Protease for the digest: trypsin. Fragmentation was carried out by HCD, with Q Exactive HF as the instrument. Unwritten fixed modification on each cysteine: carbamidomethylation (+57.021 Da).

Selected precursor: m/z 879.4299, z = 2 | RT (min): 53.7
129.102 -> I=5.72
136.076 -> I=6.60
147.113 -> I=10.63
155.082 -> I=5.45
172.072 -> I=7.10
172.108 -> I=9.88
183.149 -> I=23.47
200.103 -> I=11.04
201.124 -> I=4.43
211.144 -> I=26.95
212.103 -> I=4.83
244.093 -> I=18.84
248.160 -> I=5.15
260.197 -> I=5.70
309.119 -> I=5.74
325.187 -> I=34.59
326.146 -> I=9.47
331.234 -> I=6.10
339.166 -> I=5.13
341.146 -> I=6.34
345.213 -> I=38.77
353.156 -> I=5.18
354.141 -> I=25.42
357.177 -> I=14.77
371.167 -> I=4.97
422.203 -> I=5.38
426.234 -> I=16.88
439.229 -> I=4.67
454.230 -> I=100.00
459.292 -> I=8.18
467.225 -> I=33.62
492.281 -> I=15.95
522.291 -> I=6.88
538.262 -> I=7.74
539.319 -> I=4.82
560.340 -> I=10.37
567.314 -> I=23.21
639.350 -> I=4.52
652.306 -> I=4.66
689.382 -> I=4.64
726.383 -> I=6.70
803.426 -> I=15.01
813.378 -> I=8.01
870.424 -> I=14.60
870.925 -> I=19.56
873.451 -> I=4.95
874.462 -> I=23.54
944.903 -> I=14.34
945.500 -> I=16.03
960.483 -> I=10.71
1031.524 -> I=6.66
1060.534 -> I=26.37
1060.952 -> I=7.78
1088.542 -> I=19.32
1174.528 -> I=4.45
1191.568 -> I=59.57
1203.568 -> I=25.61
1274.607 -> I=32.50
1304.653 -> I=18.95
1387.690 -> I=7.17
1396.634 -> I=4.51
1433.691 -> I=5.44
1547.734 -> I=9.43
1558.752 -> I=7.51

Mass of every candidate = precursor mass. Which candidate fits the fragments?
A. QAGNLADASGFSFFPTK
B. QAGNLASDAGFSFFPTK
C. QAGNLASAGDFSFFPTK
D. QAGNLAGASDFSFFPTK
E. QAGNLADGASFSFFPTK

It is E, QAGNLADGASFSFFPTK.

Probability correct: 0.99
What each peak is: {"345.21": "y3", "467.23": "b5-NH3", "1274.61": "y12", "1203.57": "y11", "354.14": "b4-NH3", "870.93": "precursor-H2O++ M+1", "1088.54": "y10", "244.09": "int(ADG)", "492.28": "y4", "357.18": "int(LADG)", "870.42": "precursor-H2O++", "200.10": "b2", "960.48": "y8", "147.11": "y1", "172.11": "a2", "538.26": "b6-NH3", "1558.75": "y15", "1387.69": "y13", "726.38": "y6", "1031.52": "y9", "129.10": "y1-H2O", "353.16": "b4-H2O", "248.16": "y2", "371.17": "b4", "873.45": "y7", "652.31": "b7-H2O", "639.35": "y5"}